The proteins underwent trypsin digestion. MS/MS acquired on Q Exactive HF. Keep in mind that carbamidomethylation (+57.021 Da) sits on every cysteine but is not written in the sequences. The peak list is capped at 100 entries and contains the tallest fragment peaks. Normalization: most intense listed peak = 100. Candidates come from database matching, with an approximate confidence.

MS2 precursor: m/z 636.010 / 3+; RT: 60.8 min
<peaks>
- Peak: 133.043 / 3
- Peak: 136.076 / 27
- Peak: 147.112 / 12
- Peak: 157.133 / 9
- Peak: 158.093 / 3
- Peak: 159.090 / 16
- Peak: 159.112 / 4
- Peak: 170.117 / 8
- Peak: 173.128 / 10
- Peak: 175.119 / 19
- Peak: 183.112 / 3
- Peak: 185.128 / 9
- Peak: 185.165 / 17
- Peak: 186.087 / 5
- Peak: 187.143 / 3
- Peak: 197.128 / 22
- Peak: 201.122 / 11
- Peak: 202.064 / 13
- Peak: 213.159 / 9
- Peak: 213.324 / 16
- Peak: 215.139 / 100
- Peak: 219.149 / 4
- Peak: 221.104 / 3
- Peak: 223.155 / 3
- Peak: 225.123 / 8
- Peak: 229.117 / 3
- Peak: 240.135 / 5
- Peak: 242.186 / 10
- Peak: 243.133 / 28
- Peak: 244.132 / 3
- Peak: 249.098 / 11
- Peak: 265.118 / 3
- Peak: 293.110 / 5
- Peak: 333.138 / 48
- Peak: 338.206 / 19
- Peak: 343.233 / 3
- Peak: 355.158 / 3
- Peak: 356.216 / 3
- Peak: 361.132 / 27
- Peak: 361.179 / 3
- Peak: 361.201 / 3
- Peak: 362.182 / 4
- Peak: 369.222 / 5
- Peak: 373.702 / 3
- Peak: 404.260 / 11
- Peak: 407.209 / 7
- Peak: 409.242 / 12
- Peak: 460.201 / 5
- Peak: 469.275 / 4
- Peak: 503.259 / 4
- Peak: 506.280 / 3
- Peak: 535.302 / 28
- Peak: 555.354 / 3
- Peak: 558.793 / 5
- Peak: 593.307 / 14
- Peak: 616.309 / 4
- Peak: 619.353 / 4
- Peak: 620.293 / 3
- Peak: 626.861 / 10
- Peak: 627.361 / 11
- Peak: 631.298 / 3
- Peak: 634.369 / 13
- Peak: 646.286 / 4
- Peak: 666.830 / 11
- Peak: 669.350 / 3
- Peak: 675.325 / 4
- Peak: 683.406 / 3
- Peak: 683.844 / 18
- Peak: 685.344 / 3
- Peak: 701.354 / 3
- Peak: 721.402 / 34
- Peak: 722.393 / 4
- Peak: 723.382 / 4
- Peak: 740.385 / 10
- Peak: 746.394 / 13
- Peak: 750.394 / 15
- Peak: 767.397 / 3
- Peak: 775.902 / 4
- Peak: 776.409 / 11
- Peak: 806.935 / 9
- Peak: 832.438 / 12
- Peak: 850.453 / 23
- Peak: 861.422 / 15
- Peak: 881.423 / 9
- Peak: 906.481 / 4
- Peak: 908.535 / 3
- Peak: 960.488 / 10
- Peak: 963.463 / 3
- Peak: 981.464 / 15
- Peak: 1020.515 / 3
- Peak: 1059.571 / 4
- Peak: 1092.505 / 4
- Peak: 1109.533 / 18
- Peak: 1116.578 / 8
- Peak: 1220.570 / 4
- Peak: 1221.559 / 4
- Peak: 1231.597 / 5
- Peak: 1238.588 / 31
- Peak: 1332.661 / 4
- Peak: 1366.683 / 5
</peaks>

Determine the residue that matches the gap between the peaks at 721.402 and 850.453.
A gap of 129.051 fits glutamate (E), residue mass 129.043.

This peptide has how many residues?
Its length is 16 residues.

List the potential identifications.
EILAIKEQMESVMTRK
Match probability: 0.99

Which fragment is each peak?
147.112: y1
404.260: y3
535.302: y4
634.369: y5
721.402: y6
361.201: y6(2+)
850.453: y7
1109.533: y9
1238.588: y10
1366.683: y11
683.844: y11(2+)
740.385: y12(2+)
775.902: y13(2+)
832.438: y14(2+)
243.133: b2
356.216: b3
593.307: b10(2+)
963.463: y8-H2O
1092.505: y9-NH3
1220.570: y10-H2O
1221.559: y10-NH3
675.325: y11-NH3(2+)
767.397: y13-NH3(2+)
225.123: b2-H2O
338.206: b3-H2O
409.242: b4-H2O
215.139: a2
157.133: internal-LA-CO
185.128: internal-LA
242.186: internal-IK